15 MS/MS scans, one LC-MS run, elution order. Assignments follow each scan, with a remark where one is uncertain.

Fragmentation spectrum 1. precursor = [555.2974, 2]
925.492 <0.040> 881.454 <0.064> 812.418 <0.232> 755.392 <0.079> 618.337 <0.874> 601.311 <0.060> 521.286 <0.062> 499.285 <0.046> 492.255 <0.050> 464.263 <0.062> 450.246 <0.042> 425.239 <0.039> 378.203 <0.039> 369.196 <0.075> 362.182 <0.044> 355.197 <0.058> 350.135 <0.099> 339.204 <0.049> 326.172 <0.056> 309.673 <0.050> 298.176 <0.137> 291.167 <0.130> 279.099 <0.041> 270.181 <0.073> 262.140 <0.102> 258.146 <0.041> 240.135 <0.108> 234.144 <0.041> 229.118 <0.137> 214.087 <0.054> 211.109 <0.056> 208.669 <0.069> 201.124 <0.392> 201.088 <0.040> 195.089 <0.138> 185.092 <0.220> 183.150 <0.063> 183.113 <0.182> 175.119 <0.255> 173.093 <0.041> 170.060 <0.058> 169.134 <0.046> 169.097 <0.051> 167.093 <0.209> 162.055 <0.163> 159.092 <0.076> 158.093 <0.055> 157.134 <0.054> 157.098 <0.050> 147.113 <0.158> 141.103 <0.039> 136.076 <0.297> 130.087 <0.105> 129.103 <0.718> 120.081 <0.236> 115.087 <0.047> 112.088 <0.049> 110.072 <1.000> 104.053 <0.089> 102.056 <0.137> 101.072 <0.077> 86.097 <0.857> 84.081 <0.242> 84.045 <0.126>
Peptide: (ac)-AALGHPAAFGR
Match confidence: confident
Next best: n/a
Elemental formula: C50H76N16O13 | From protein: Dimethylargininase (DDAH1, A0ABI7YPM5)
Peak assignments:
imm(L/I)	86.097
imm(H)	110.072
imm(R-NH3)	112.088
imm(F)	120.081
int. PA-CO	141.103
a2	157.098
y1-NH3	158.093
int. GH-CO	167.093
int. PA	169.097
y1	175.119
b2	185.092
int. GH	195.089
int. PAA	240.135
a3	270.181
b3	298.176
y6^2	309.673
b4	355.197
y3-NH3	362.182
y7^2	378.203
y4	450.246
a5	464.263
b5	492.255
y5	521.286
y6-NH3	601.311
y6	618.337
y7	755.392
y8	812.418
y9	925.492

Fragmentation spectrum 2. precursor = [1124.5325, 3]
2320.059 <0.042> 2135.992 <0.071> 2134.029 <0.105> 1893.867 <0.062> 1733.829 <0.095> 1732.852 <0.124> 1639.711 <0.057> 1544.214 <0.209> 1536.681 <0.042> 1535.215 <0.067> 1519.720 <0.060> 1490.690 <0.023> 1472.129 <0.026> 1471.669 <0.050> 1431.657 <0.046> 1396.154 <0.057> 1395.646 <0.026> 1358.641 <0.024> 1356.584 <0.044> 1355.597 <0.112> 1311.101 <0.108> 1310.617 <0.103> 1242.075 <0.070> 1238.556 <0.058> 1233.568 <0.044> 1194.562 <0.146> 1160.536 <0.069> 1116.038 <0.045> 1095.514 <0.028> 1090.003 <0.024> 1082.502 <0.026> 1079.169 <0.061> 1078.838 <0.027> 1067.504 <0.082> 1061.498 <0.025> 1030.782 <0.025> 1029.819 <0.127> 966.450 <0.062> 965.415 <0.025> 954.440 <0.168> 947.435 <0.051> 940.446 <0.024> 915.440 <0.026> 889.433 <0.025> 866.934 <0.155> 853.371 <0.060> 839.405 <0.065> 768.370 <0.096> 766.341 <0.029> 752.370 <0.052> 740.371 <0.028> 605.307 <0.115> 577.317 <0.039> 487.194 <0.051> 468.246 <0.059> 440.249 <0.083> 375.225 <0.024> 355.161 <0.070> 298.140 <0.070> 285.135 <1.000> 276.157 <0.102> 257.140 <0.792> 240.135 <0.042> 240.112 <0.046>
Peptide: HFPEAGIHYADGATGDGRPLDVELSGSC(cam)SVEK
Match confidence: confident
Next best: n/a
Elemental formula: C144H219N41O51S | From protein: NADH dehydrogenase [ubiquinone] 1 alpha subcomplex subunit 10, mitochondrial (NDUFA10, A0ABI7X5N5)
Peak assignments:
a2	257.140
y2	276.157
b2	285.135
int. PEA	298.140
y6^2	355.161
y3	375.225
int. PEAGI	468.246
int. HYAD	487.194
int. PEAGIH	605.307
b7	752.370
y7	766.341
y8	853.371
y16^2	866.934
b8	889.433
y17-H2O^2	915.440
y9	966.450
y30^3	1029.819
y21^2	1067.504
y31^3	1078.838
y31^3+i	1079.169
y10	1095.514
y22-H2O^2	1116.038
y23^2	1160.536
y11	1194.562
y24-NH3^2	1233.568
b11	1238.556
y24^2	1242.075
y25^2	1310.617
y26-NH3^2	1358.641
y27^2	1395.646
y27^2+i	1396.154
b29-NH3^2	1490.690
y14	1519.720
y30-H2O^2	1535.215
y30^2	1544.214
b16	1639.711
y16	1732.852
y21	2134.029
y23	2320.059

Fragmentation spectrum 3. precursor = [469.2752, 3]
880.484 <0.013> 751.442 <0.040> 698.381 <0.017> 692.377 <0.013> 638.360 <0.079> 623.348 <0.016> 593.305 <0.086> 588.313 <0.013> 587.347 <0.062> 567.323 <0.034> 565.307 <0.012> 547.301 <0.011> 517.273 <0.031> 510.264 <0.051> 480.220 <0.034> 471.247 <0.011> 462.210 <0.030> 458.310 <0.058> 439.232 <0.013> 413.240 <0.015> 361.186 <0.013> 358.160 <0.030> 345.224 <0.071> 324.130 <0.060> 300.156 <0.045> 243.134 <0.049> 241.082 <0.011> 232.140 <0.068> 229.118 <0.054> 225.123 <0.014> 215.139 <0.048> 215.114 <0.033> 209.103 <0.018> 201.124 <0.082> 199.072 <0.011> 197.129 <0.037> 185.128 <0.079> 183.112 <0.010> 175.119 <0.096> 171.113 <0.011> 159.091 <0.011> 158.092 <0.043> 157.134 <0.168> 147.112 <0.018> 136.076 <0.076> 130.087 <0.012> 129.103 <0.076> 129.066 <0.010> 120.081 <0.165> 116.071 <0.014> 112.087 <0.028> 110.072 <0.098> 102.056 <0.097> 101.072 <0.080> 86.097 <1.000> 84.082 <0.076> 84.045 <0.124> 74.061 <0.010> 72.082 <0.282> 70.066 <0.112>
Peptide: LALDIEIATYRK
Match confidence: fairly confident
Next best: IALDIEIATYRK (doubtful)
The sequence fits with Ile and with Leu.
Elemental formula: C64H108N16O19
Peak assignments (first sequence):
y1^2	74.061
imm(E-H2O)	84.045
imm(K-NH3)	84.082
imm(L/I)	86.097
imm(E)	102.056
imm(R-NH3)	112.087
y1-H2O	129.103
y1-NH3	130.087
imm(Y)	136.076
y1	147.112
a2	157.134
b2	185.128
int. ALD	300.156
int. DIE	358.160
b4	413.240
y4	567.323
y5	638.360
y6	751.442
y7	880.484
Another precursor seems to contribute: EGHVGLVQELLGR, charge 3, m/z 469.60; its peaks: y1 175.119, y2 232.140, b3 324.130, y3 345.224, y4 458.310, b5 480.220, y5 587.347, b6 593.305

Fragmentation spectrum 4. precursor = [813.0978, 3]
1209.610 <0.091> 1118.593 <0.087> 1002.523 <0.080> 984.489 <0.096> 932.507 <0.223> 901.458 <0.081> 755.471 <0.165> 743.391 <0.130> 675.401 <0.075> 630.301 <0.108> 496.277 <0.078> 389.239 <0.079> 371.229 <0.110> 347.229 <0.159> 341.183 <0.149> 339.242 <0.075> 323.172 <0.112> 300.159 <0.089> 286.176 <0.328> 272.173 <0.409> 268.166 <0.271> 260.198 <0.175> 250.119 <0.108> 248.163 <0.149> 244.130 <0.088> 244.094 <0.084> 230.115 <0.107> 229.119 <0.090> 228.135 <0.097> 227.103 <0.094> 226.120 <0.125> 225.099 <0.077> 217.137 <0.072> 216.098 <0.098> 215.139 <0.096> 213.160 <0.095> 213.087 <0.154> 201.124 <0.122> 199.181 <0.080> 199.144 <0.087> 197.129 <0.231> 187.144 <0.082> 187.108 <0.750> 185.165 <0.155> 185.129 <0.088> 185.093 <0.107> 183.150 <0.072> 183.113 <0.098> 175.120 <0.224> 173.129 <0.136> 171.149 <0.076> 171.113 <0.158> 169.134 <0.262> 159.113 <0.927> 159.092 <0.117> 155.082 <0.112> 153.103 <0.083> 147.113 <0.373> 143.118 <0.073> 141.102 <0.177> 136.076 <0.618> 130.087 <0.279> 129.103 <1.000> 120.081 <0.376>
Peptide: KNQMQIASTLLNYGAETNIVTK
Match confidence: fairly confident
Next best: n/a
Elemental formula: C105H177N29O35S | From protein: Ankyrin 2 (ANK2, A0ABI7Y0V4)
Peak assignments:
y1-H2O	129.103
y1-NH3	130.087
imm(Y)	136.076
y1	147.113
b2-NH3	226.120
y2	248.163
y3	347.229
b5	630.301
y6	675.401
b6	743.391
b8	901.458
y9	932.507
b9-H2O	984.489
b9	1002.523
y11	1209.610

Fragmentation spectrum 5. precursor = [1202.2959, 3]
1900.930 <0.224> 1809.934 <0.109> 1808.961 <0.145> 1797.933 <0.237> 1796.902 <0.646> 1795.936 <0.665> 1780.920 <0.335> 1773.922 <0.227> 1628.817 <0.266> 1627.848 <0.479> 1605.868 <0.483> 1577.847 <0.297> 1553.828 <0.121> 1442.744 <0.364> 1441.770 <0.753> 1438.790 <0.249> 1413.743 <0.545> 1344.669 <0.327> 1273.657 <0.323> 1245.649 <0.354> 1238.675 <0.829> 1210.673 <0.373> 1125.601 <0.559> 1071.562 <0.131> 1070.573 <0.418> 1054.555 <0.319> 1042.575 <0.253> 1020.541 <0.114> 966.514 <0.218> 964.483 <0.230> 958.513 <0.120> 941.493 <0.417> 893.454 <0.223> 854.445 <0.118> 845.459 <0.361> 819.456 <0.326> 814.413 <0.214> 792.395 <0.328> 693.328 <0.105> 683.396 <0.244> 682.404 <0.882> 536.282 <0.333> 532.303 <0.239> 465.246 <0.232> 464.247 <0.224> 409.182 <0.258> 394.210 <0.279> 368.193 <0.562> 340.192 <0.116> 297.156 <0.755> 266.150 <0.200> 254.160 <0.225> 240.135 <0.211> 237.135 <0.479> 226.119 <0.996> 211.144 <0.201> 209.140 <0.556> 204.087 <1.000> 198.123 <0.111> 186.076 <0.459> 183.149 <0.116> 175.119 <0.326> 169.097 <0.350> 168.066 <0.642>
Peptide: HVGDLGNVTAGKDGVANVSMEDSLIALSGDHSIIGR
Match confidence: fairly confident
Next best: n/a
Elemental formula: C151H250N46O54S
Peak assignments:
y1	175.119
a2	209.140
b2	237.135
b4	409.182
y6	682.404
b7	693.328
b8	792.395
y8	854.445
b9	893.454
y9	941.493
b10	964.483
y10	1054.555
y11	1125.601
y12	1238.675
y14	1438.790
y15	1553.828
b19-H2O	1773.922
y17-H2O	1795.936
y17-NH3	1796.902
y18	1900.930

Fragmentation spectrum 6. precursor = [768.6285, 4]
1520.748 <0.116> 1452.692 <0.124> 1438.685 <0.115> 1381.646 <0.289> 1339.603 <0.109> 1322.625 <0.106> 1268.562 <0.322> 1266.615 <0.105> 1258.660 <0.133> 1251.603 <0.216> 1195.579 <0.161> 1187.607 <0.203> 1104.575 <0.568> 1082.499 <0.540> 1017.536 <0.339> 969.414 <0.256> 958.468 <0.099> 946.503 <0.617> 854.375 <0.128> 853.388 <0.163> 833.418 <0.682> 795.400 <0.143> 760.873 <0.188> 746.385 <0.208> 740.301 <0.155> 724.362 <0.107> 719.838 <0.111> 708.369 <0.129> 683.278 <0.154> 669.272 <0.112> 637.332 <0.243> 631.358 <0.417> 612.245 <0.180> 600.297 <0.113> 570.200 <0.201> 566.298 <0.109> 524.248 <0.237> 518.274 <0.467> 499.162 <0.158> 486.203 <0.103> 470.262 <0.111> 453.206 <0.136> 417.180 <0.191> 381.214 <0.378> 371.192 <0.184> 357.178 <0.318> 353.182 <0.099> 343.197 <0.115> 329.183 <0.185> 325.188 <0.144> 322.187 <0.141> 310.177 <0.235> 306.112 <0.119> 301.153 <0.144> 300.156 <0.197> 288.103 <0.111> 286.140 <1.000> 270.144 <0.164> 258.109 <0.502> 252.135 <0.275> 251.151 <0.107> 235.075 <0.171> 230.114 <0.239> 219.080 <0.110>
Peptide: VADALTQAVAHMDDLPTAM(ox)SALSDLHAYK
Match confidence: confident
Next best: n/a
Elemental formula: C132H211N35O45S2
Peak assignments:
int. AM(ox)	219.080
int. TQ	230.114
int. M(ox)S	235.075
int. LH	251.151
int. PTA-H2O	252.135
int. ADA	258.109
int. PTA	270.144
b3	286.140
int. AM(ox)S-H2O	288.103
int. DAL	300.156
int. TQA	301.153
int. AM(ox)S	306.112
y2	310.177
int. LHA	322.187
int. LTQ-H2O	325.188
a4	329.183
int. LTQ	343.197
b4	357.178
int. ADAL	371.192
y3	381.214
int. PTAM(ox)	417.180
b5	470.262
int. HMDD	499.162
y4	518.274
y5	631.358
b14^2	719.838
y6	746.385
y14^2	760.873
y7	833.418
y8	946.503
y9	1017.536
y10	1104.575
y11-CH4SO	1187.607
y11	1251.603
y14	1520.748

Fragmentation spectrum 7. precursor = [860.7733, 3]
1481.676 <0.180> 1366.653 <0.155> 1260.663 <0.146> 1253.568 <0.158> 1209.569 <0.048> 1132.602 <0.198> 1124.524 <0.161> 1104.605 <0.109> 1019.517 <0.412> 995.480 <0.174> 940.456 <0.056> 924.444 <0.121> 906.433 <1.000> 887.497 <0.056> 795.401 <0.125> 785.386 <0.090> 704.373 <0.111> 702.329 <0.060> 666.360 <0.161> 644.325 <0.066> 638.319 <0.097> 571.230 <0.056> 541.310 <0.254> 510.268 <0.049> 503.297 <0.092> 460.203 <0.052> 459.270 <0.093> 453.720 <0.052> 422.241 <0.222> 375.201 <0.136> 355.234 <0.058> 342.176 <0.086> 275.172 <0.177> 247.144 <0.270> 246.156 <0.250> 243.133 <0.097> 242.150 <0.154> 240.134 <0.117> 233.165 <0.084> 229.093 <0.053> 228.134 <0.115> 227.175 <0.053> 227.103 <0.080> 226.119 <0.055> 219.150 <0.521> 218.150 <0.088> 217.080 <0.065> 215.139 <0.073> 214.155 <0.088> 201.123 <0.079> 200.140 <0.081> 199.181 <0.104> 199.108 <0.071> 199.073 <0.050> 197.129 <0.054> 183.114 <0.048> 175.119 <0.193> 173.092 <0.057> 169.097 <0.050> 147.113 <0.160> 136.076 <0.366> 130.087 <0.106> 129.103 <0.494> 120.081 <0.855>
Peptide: VFLNNLC(cam)PRPEIDNIFSEFGAK
Match confidence: fairly confident
Next best: n/a
Elemental formula: C117H178N30O34S | From protein: 1-phosphatidylinositol 4,5-bisphosphate phosphodiesterase (PLCB1, A0ABI7X739)
Peak assignments:
imm(F)	120.081
y1-H2O	129.103
y1-NH3	130.087
y1	147.113
y2-H2O	200.140
y2-NH3	201.123
y2	218.150
a2	219.150
b2	247.144
y3	275.172
int. LNN	342.176
int. FLN	375.201
y4	422.241
y6	638.319
y7	785.386
y16^2	940.456
y9-NH3	995.480

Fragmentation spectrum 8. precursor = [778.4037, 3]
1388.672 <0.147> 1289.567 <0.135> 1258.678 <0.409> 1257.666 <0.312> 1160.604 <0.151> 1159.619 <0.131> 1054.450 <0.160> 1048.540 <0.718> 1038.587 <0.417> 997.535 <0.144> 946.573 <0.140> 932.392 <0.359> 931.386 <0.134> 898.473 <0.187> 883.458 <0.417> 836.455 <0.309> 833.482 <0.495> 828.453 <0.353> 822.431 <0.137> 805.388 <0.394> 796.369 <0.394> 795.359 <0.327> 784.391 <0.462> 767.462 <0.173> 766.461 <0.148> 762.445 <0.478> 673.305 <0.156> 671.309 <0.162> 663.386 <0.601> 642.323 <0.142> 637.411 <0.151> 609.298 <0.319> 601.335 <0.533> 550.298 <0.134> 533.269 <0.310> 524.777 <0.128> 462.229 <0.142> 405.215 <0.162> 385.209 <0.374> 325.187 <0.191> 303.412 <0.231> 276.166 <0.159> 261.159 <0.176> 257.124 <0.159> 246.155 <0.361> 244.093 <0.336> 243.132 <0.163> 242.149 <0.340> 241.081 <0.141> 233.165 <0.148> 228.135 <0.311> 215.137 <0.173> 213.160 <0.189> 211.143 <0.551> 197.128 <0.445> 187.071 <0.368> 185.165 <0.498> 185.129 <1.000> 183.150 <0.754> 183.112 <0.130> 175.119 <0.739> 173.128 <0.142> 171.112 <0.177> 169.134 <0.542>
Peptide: VIPVLEDNYMYLVIEEHTR
Match confidence: fairly confident
Next best: n/a
Elemental formula: C106H165N25O32S | From protein: Metallo-beta-lactamase domain-containing protein (HAGHL, A0ABI7WLM9)
Peak assignments:
y1	175.119
a2	185.165
b2	213.160
y2	276.166
y5	671.309
y6	784.391
y7	883.458
y9	1159.619

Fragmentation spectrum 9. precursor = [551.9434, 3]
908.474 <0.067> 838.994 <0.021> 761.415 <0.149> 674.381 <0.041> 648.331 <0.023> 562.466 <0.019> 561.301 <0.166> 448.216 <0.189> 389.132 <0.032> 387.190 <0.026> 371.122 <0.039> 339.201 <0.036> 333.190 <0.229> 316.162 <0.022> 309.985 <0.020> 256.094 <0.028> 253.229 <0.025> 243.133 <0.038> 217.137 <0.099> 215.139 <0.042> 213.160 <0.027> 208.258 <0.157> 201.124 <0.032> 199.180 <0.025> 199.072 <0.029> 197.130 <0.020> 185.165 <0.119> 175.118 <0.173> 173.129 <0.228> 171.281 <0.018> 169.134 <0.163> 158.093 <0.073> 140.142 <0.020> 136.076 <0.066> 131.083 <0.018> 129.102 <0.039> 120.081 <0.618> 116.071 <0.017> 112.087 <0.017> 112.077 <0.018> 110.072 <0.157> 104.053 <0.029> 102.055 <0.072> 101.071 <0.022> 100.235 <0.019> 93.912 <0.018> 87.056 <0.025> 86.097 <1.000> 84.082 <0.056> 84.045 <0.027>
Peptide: LMDGSEIFSLLDSAR
Match confidence: confident
Next best: n/a
Elemental formula: C71H116N18O25S | From protein: FERM domain-containing protein (EPB41L3, A0ABI7W948)
Peak assignments:
imm(E-H2O)	84.045
imm(L/I)	86.097
imm(E)	102.055
imm(M)	104.053
imm(R-NH3)	112.087
imm(F)	120.081
y1-NH3	158.093
int. SL-CO	173.129
y1	175.118
int. SL	201.124
int. EI-CO	215.139
a2	217.137
int. EI	243.133
y3-NH3	316.162
y3	333.190
int. GSEI	387.190
int. DGSE	389.132
y4	448.216
y5	561.301
y6	674.381
y7	761.415
y8	908.474

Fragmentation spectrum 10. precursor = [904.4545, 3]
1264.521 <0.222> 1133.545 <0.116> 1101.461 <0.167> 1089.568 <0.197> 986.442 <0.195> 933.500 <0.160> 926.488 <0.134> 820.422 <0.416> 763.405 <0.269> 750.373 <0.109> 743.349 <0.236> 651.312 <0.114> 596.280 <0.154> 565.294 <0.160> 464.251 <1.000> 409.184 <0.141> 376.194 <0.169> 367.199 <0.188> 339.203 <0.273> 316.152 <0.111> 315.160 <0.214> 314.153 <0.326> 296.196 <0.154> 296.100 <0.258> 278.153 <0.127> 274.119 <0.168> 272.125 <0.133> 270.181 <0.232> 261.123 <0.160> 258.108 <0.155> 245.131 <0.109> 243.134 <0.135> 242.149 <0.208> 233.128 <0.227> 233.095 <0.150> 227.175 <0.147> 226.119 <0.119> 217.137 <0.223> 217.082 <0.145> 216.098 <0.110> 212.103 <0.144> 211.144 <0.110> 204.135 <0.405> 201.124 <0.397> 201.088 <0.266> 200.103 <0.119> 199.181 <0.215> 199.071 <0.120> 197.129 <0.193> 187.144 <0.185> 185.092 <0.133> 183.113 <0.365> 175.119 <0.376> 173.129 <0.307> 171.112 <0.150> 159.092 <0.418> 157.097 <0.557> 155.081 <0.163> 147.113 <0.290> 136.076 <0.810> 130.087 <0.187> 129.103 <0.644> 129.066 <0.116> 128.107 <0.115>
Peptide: VTNGELLAQYMAEAASELGPTTPYGK
Match confidence: fairly confident
Next best: n/a
Elemental formula: C119H187N29O41S | From protein: BAR domain-containing protein (SH3GLB2, A0ABI8AJJ3)
Peak assignments:
y1-H2O	129.103
y1-NH3	130.087
imm(Y)	136.076
y1	147.113
a2	173.129
b2-H2O	183.113
b2	201.124
y2	204.135
int. AEA	272.125
y3	367.199
y4	464.251
y5	565.294
y7	763.405
y8	820.422
b9	926.488
y9	933.500
b10	1089.568

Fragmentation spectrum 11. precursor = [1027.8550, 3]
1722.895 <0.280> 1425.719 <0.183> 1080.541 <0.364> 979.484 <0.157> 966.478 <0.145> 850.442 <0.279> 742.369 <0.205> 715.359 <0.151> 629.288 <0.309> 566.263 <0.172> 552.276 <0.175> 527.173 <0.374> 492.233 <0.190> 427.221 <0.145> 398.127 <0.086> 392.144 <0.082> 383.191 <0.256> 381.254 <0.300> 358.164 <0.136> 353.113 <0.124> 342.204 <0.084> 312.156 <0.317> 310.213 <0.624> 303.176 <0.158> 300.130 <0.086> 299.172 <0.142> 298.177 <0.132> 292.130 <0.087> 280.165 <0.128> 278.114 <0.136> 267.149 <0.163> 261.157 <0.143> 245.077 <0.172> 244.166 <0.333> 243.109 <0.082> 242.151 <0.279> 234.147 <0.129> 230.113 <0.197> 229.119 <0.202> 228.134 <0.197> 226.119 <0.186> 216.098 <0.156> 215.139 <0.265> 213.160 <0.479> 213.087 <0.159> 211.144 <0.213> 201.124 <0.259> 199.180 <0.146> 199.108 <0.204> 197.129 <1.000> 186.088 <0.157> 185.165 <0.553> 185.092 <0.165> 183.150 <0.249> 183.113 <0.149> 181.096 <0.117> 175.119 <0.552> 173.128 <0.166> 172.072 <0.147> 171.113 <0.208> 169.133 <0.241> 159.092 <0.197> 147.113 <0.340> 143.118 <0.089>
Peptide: VLLDEFGNQIETPSIEEALQIIHDTEK
Match confidence: fairly confident
Next best: n/a
Elemental formula: C136H217N33O48 | From protein: Calmodulin regulated spectrin associated protein family member 2 (CAMSAP2, A0ABI7W5K7)
Peak assignments:
y1	147.113
a2	185.165
b2	213.160
y4	492.233
y5	629.288
y6	742.369
y8-NH3	966.478
y12	1425.719
y15	1722.895

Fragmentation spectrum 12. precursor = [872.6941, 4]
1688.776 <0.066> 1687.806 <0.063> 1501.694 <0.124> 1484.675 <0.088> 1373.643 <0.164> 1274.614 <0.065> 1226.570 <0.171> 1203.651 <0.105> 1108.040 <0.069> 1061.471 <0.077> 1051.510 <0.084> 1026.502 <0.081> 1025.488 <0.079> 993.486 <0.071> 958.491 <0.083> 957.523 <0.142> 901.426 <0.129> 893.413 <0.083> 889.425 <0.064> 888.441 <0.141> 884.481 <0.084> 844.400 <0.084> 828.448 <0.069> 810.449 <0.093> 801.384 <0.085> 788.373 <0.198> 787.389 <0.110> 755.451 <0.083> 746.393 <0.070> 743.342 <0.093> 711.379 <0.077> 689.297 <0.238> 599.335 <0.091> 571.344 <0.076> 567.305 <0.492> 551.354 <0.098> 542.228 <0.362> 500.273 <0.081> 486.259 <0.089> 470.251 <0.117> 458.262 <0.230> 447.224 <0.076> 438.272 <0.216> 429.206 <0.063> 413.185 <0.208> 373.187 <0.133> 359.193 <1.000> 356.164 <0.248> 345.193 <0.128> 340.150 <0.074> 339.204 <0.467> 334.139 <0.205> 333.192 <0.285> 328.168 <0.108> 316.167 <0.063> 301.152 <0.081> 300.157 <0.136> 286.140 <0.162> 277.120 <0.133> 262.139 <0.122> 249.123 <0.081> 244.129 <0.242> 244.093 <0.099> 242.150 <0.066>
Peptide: AATFPLQVLGFEIDALNSVQFSNHTGYPHWK
Match confidence: fairly confident
Next best: n/a
Elemental formula: C163H235N41O45 | From protein: Pyridoxal kinase (PDXK, A0ABI7XNQ4)
Peak assignments:
b3	244.129
int. IDA	300.157
int. NSV	301.152
y2-NH3	316.167
y2	333.192
int. GFE	334.139
int. PLQ	339.204
b4-H2O	373.187
int. PLQV	438.272
int. LGFE	447.224
y3	470.251
int. PLQVL	551.354
y4	567.305
b7-H2O	711.379
y6	787.389
b8-H2O	810.449
y14^2	844.400
y7	888.441
y15^2	901.426
y17^2	993.486
y8	1025.488
y10	1226.570
y11	1373.643
y12-NH3	1484.675
y12	1501.694
y14	1687.806

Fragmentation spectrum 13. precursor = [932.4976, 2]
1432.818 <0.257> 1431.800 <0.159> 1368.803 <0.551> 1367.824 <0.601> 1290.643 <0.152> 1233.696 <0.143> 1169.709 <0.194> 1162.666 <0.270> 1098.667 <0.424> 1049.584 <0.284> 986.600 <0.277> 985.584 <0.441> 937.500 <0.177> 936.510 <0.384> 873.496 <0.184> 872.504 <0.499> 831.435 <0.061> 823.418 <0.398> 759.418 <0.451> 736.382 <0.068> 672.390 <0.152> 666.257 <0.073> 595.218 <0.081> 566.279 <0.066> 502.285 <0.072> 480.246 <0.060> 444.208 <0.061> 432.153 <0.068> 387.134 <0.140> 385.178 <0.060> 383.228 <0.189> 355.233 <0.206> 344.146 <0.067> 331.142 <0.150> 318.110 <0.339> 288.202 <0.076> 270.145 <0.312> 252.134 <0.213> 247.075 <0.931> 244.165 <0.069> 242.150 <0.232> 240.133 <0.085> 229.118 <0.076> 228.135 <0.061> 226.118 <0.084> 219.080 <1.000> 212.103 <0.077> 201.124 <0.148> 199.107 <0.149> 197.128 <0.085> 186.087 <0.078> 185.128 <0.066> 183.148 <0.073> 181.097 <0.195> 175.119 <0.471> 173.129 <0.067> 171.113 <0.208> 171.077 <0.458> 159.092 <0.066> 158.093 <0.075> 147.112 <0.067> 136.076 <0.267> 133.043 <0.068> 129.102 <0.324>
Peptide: SDIQLLVYTIDDLIDK
Match confidence: tentative
Next best: NMEGYRQRLSELVLR (doubtful)
Another sequence also explains some of the peaks.
Peak assignments (first sequence):
y1-H2O	129.102
imm(Y)	136.076
y1	147.112
b4	444.208
y7	831.435
Another precursor seems to contribute: DMANPTALLLSAVM(ox)MLR, charge 2, m/z 931.98; its peaks: y1 175.119, b2 247.075, y2 288.202, b3 318.110, b4 432.153, y4 566.279, y6 736.382, y7 823.418, y9 1049.584, y10 1162.666, y13 1431.800

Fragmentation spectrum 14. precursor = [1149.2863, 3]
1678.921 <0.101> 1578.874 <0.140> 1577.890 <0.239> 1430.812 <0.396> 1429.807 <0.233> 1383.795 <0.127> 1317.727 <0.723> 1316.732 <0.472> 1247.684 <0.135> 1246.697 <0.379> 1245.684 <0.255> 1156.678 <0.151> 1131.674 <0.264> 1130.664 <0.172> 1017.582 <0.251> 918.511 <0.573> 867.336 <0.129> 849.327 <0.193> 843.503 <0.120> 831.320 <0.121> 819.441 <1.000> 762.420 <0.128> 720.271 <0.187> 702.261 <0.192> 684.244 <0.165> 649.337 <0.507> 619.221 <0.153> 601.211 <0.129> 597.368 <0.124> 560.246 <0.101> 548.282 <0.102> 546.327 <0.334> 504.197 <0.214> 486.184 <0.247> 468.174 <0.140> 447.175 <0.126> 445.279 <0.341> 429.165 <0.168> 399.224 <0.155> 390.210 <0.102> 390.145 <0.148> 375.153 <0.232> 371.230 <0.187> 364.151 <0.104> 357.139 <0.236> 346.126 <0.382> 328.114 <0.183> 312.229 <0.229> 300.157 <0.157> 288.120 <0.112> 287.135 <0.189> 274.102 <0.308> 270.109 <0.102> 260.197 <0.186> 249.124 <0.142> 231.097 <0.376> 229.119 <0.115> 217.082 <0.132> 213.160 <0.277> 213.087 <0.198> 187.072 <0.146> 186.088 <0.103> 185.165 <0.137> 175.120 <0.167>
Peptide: VIVVWVGTNNHENTAEEVAGGIEAIVQLINTR
Match confidence: fairly confident
Next best: n/a
Elemental formula: C151H245N43O49 | From protein: Platelet-activating factor acetylhydrolase IB subunit alpha2 (PAFAH1B2, A0ABI8AD62)
Peak assignments:
y1	175.120
a2	185.165
b2	213.160
b3	312.229
y3	390.210
b5	597.368
y7	843.503
y10	1156.678
y13	1383.795

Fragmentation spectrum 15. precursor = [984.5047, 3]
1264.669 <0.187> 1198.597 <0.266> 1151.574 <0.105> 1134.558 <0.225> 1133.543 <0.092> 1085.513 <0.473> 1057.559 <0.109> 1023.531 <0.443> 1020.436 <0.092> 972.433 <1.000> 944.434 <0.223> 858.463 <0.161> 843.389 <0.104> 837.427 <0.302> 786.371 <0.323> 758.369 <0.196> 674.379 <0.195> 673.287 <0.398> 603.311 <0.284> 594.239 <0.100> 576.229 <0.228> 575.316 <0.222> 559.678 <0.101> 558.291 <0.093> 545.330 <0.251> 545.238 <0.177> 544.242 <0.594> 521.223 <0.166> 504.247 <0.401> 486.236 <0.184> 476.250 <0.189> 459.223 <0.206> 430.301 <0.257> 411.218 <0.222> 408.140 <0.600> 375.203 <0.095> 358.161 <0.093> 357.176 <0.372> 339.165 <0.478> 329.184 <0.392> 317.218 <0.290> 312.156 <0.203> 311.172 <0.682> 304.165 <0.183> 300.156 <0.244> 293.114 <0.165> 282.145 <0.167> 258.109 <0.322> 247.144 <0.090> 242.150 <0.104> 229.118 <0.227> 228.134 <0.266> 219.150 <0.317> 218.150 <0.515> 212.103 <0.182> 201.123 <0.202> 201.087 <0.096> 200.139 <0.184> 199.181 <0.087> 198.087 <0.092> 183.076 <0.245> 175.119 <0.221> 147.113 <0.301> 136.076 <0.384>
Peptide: EAGVFVPPSFDELGEIIQSVYEDLVAK
Match confidence: confident
Next best: n/a
Elemental formula: C136H207N29O44 | From protein: ATP-citrate synthase (ACLY, A0ABI8A244)
Peak assignments:
imm(Y)	136.076
y1	147.113
b2-H2O	183.076
y2-H2O	200.139
b2	201.087
y2-NH3	201.123
y2	218.150
int. AGV	228.134
b3	258.109
int. PPS	282.145
int. ELG	300.156
int. GVF	304.165
y3	317.218
a4	329.184
b4-H2O	339.165
b4	357.176
int. DEL	358.161
int. AGVF	375.203
int. YED	408.140
y4	430.301
a5	476.250
b5-H2O	486.236
b5	504.247
int. YEDL	521.223
int. PPSFD	544.242
y5	545.330
a6	575.316
int. PSFDE	576.229
b6	603.311
int. PPSFDE	673.287
y6	674.379
y7	837.427
y9	1023.531
y10-NH3	1134.558
y10	1151.574
y11	1264.669

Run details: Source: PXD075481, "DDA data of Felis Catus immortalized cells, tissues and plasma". The origin of the sample is Felis catus. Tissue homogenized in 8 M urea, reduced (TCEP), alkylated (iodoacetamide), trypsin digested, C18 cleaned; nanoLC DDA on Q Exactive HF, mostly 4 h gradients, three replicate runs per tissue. Sample conditions: material: brain tissue; health: healthy. The protease used was trypsin. The spectra come from Q Exactive HF, and fragmentation was by HCD.